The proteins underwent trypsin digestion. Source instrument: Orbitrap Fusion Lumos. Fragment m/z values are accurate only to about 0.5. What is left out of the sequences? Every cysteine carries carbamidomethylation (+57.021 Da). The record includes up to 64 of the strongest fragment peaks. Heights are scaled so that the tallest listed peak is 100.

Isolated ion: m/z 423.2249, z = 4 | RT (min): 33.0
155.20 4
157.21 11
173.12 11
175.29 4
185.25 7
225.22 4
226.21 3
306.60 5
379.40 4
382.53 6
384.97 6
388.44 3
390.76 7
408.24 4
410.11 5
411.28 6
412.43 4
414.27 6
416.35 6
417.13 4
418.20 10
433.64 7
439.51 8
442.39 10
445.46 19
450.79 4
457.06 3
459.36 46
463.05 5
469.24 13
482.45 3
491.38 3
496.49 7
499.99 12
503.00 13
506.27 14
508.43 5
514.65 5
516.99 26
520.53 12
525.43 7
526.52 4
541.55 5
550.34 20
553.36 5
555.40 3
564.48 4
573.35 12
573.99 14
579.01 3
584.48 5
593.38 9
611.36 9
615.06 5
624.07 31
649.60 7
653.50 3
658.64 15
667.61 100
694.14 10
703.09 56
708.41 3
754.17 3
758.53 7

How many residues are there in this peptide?
Peptide length = 16 residues.

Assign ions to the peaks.
553.36 = y5+, 459.36 = y8++, 516.99 = y9++, 573.35 = y10++, 624.07 = y11++, 667.61 = y12++, 445.46 = y12+++, 703.09 = y13++, 469.24 = y13+++, 185.25 = b2+, 506.27 = b15+++, 157.21 = a2+ or y1-H2O+

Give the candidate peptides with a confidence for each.
1. LATASTIDHARHGSPR 99%